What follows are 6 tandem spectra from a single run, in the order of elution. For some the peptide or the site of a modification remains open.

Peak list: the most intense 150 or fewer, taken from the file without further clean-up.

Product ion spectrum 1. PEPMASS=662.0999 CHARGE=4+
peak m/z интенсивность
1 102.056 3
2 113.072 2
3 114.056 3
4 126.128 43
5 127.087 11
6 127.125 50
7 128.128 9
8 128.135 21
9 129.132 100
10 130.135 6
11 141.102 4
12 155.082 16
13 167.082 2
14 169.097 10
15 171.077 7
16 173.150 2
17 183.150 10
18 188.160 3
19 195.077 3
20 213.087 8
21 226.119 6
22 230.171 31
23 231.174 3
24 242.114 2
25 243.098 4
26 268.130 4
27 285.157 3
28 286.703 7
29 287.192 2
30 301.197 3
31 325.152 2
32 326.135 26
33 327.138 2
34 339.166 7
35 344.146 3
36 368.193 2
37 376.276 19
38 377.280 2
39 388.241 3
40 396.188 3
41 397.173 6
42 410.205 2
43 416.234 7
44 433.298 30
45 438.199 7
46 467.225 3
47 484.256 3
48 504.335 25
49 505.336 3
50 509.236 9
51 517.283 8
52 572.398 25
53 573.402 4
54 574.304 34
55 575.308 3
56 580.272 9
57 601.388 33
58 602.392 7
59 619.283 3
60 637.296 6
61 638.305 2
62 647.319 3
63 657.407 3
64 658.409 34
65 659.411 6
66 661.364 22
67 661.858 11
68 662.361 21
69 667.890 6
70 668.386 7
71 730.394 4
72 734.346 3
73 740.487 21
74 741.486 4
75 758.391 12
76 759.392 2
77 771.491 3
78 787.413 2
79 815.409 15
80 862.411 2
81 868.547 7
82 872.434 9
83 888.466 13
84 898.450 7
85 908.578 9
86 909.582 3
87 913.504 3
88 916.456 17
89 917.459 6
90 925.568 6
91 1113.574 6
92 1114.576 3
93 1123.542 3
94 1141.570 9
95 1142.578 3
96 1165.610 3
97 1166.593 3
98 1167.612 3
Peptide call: [TMT6plex]-GETGPSGTPGAP[Oxidation]GPP[Oxidation]GAAGPIGPAGK[TMT6plex]
ID confidence: 65%
Other contenders: something else, 35%
Ions assigned: imm(E) 102.056; reporter 126.128; internal GP-CO 127.087; reporter 127.125; reporter 128.128; reporter 128.135; reporter 129.132; reporter 130.135; internal PA-CO 141.102; internal GP 155.082; internal PA 169.097; internal P[Oxidation]G 171.077; internal PGA 226.119; whole tag 230.171; whole tag isotope 231.174; internal GPS 242.114; internal P[Oxidation]GP 268.130; b1+ 287.192; y4++ 301.197; internal GPP[Oxidation]G 325.152; internal PGAP[Oxidation] 339.166; y1+ 376.276; y1+ isotope 377.280; a2+ 388.241; internal PGAP[Oxidation]G 396.188; internal PP[Oxidation]GAA 410.205; b2+ 416.234; y2+ 433.298; internal P[Oxidation]GPP[Oxidation]G 438.199; internal PP[Oxidation]GAAG 467.225; y3+ 504.335; y3+ isotope 505.336; internal P[Oxidation]GPP[Oxidation]GA 509.236; b3+ 517.283; b4+ 574.304; b4+ isotope 575.308; y4+ 601.388; y4+ isotope 602.392; y5+ 658.409; y5+ isotope 659.411; y13++ 667.890; y13++ isotope 668.386; a6+ 730.394; b6+ 758.391; b6+ isotope 759.392; y6+ 771.491; a7+ 787.413; b7+ 815.409; y7+ 868.547; a8+ 888.466; b8-H2O+ 898.450; b8+ 916.456; b8+ isotope 917.459; y8+ 925.568; a11+ 1113.574; a11+ isotope 1114.576; b11+ 1141.570; b11+ isotope 1142.578

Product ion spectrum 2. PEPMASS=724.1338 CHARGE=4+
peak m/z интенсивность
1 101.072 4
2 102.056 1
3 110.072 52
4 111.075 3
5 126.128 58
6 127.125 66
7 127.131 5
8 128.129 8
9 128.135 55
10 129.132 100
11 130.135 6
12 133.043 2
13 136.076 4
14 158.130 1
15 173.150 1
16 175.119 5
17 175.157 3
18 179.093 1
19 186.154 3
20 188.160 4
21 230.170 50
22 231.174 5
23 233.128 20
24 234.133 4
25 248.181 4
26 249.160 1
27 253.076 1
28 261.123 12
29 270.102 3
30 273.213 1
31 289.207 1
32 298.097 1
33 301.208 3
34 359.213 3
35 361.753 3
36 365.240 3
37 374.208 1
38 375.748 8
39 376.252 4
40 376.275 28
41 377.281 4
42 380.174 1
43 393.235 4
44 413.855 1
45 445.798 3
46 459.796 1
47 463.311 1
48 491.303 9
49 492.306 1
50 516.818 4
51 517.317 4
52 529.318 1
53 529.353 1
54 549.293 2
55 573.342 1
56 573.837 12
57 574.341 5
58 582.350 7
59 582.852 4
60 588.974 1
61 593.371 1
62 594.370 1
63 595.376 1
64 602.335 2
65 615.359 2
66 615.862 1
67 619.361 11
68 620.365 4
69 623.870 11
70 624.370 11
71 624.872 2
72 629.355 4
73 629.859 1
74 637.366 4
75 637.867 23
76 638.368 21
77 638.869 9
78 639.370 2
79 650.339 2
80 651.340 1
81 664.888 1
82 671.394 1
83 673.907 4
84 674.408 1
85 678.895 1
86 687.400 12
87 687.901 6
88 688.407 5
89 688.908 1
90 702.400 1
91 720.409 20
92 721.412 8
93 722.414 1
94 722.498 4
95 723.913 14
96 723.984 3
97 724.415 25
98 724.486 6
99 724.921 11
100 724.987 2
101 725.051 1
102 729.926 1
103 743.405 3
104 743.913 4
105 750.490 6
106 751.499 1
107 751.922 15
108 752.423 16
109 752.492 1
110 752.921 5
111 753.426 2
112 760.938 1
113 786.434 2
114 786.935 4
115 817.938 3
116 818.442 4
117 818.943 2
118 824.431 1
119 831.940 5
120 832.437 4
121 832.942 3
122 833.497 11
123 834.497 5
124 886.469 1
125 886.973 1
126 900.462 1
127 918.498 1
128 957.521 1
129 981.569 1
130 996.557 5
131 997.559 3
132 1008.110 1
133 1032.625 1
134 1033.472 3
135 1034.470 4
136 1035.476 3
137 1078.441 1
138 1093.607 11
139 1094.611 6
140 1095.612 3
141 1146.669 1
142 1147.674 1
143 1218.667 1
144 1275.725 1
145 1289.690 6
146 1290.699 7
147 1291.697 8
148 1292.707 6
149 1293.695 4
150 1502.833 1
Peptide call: [TMT6plex]-YK[TMT6plex]PANNQVEC[Carbamidomethyl]HPYLTQDK[TMT6plex] picked at isotope +1
ID confidence: 99%
Ions assigned: imm(Q) 101.072; imm(E) 102.056; imm(H) 110.072; imm(H) isotope 111.075; reporter 126.128; reporter 127.125; reporter 127.131; reporter 128.129; reporter 128.135; reporter 129.132; reporter 130.135; imm(C(cam)) 133.043; imm(Y) 136.076; whole tag 230.170; whole tag isotope 231.174; internal PY-CO 233.128; internal PY-CO isotope 234.133; internal PY 261.123; internal C[Carbamidomethyl]H-CO 270.102; internal C[Carbamidomethyl]H 298.097; a1+ 365.240; internal PYL 374.208; b2++ 375.748; b2++ isotope 376.252; y1+ 376.275; y1+ isotope 377.281; b1+ 393.235; b4++ 459.796; y2+ 491.303; y2+ isotope 492.306; b5++ 516.818; b5++ isotope 517.317; b6++ 573.837; b6++ isotope 574.341; y3-NH3+ 602.335; y3+ 619.361; y3+ isotope 620.365; b7-NH3++ 629.355; b7-NH3++ isotope 629.859; b7++ 637.867; b7++ isotope 638.368; b7++ 2nd isotope 638.869; b7++ 3rd isotope 639.370; b8-NH3++ 678.895; b8++ 687.400; b8++ isotope 687.901; b8++ 2nd isotope 688.407; b8++ 3rd isotope 688.908; y4-H2O+ 702.400; y4+ 720.409; y4+ isotope 721.412; y4+ 2nd isotope 722.414; a2+ 722.498; b9-NH3++ 743.405; b9-NH3++ isotope 743.913; b2+ 750.490; b2+ isotope 751.499; b9++ 751.922; b9++ isotope 752.423; b9++ 2nd isotope 752.921; b9++ 3rd isotope 753.426; b10++ 831.940; b10++ isotope 832.437; b10++ 2nd isotope 832.942; y5+ 833.497; y5+ isotope 834.497; b11++ 900.462; y6+ 996.557; y6+ isotope 997.559; b5+ 1032.625; y7+ 1093.607; y7+ isotope 1094.611; y7+ 2nd isotope 1095.612; b6+ 1146.669; b6+ isotope 1147.674; b9+ 1502.833

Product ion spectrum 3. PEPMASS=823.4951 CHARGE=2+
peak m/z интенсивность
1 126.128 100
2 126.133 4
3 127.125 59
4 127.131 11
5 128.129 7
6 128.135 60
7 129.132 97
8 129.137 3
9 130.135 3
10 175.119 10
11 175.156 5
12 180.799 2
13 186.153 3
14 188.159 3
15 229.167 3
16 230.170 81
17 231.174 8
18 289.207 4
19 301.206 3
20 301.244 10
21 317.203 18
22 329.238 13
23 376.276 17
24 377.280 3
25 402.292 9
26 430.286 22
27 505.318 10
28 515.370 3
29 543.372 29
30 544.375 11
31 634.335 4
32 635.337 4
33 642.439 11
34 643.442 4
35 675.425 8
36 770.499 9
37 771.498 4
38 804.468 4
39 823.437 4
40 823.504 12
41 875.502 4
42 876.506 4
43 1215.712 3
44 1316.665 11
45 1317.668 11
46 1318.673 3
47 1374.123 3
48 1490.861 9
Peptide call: [TMT6plex]-SLLVQAEGIEK[TMT6plex] picked at isotope +1
ID confidence: 99%
Ions assigned: reporter 126.128; reporter 126.133; reporter 127.125; reporter 127.131; reporter 128.129; reporter 128.135; reporter 129.132; reporter 129.137; reporter 130.135; whole tag 230.170; whole tag isotope 231.174; a1+ 289.207; b1+ 317.203; y1+ 376.276; y1+ isotope 377.280; a2+ 402.292; b2+ 430.286; y2+ 505.318; a3+ 515.370; b3+ 543.372; b3+ isotope 544.375; b4+ 642.439; b4+ isotope 643.442; y4+ 675.425; b5+ 770.499; b5+ isotope 771.498; y5+ 804.468; y6+ 875.502; y6+ isotope 876.506; y9+ 1215.712

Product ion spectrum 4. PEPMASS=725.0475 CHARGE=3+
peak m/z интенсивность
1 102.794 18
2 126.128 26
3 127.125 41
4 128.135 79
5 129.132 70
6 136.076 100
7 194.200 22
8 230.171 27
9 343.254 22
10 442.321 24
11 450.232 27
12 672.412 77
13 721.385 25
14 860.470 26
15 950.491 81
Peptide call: [TMT6plex]-LVTEMGTYVTQSALSTSR
ID confidence: 90%
Ions assigned: reporter 126.128; reporter 127.125; reporter 128.135; reporter 129.132; imm(Y) 136.076; whole tag 230.171; b1+ 343.254; b2+ 442.321; y4+ 450.232; b4+ 672.412; y7+ 721.385; b6+ 860.470; y9+ 950.491

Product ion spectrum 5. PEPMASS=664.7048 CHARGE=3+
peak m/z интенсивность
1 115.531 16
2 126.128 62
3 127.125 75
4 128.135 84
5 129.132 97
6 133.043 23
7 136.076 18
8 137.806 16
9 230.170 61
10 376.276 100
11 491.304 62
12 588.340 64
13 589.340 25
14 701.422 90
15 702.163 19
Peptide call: [TMT6plex]-AMVGLLGC[Carbamidomethyl]LDQLDK[TMT6plex] picked at isotope +1
ID confidence: 90%
Ions assigned: reporter 126.128; reporter 127.125; reporter 128.135; reporter 129.132; imm(C(cam)) 133.043; whole tag 230.170; y1+ 376.276; y2+ 491.304; b4+ 588.340; b4+ isotope 589.340; b5+ 701.422

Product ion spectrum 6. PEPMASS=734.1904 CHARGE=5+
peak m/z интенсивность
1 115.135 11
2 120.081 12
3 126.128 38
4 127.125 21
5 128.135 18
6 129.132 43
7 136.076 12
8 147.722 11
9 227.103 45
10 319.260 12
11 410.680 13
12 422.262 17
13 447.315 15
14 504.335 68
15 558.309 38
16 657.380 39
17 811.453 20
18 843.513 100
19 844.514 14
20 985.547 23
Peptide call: [TMT6plex]-VDGGVATVGISNFAQEALGDVVYC[Carbamidomethyl]GLPEIGAK[TMT6plex] picked at isotope +2
ID confidence: 60%
Other contenders: something else, 40%
Ions assigned: imm(F) 120.081; reporter 126.128; reporter 127.125; reporter 128.135; reporter 129.132; imm(Y) 136.076; internal PE 227.103; y6++ 422.262; y2+ 447.315; y3+ 504.335; b4+ 558.309; b5+ 657.380; b7-H2O+ 811.453; y6+ 843.513; y6+ isotope 844.514; b9+ 985.547

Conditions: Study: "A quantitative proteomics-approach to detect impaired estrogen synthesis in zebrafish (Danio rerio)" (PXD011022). Sampled organism(s): Danio rerio. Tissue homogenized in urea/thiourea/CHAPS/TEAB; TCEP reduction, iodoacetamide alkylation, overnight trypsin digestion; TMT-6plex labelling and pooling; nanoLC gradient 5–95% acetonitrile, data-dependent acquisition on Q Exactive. Sample details: material: testis; time: 21 days exposure. Enzyme: trypsin. Spectrometer: Q Exactive.